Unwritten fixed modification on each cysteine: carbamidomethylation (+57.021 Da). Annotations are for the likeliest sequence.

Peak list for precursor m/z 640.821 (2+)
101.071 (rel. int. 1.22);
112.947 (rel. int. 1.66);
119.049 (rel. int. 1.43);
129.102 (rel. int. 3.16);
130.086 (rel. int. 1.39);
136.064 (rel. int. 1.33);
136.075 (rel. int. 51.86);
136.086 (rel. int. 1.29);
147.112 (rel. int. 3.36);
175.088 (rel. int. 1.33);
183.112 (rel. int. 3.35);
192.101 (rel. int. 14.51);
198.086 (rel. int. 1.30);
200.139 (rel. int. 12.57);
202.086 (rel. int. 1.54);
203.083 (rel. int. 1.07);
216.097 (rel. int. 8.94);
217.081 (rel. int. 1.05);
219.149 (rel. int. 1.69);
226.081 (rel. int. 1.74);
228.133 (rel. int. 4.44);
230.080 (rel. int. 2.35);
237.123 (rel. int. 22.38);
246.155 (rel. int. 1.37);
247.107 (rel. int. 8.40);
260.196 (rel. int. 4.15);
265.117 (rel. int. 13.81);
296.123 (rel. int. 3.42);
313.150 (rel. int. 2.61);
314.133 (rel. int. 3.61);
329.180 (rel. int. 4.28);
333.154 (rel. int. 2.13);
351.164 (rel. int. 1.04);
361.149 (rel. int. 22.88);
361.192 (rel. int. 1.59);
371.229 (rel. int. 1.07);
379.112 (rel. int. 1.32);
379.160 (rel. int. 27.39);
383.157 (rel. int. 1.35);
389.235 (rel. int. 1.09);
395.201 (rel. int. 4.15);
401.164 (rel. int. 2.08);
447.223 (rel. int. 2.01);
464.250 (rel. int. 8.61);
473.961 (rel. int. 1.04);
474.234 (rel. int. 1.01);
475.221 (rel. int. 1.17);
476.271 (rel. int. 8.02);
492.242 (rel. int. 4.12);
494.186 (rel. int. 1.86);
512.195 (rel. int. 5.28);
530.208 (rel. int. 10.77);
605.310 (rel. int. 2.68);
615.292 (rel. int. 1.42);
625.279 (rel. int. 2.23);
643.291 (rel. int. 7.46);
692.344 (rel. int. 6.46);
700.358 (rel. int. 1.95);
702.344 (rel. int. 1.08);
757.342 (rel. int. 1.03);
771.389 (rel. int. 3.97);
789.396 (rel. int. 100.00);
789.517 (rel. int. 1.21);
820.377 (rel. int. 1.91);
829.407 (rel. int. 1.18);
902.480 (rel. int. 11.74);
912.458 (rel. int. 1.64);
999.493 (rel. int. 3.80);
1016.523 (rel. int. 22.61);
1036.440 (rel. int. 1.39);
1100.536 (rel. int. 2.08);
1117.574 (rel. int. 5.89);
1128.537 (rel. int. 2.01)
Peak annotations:
mz,ion
147.11,y1
260.20,y2
389.24,y3
476.27,y4
605.31,y5
692.34,y6
789.40,y7
395.20,y7^2
902.48,y8
1016.52,y9
1117.57,y10
265.12,b2
379.16,b3
492.24,b4
129.10,y1-18
130.09,y1-17
371.23,y3-18
771.39,y7-18
999.49,y9-17
1100.54,y10-17
247.11,b2-18
361.15,b3-18
474.23,b4-18
475.22,b4-17
237.12,a2
351.16,a3
464.25,a4
198.09,TN-18 internal
200.14,NL-28 internal
216.10,TN internal
217.08,SE internal
228.13,NL internal
296.12,PSE-18 internal
314.13,PSE internal
329.18,TNL internal
401.16,PSES internal
530.21,PSESE internal
643.29,PSESEI internal
136.08,immonium Y
Assignment: YTNLPSESEIK [99%]
Elemental formula: C56H89N13O21; Explained intensity: 85%; Neutral mass: 1279.627 Da

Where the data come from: Sample organism: Marchantia polymorpha. Sample details: run type: fraction series; material: thallus with rhizoids; pooled conditions: Tak-1, Tak-2, Mpfer-1, Mpmri-1; extract: strong cation exchange fractionation; fraction: SCX fraction 5. Digestion of the proteins employed trypsin. Mass spectrometer: Q Exactive Plus. Fragmentation method: HCD.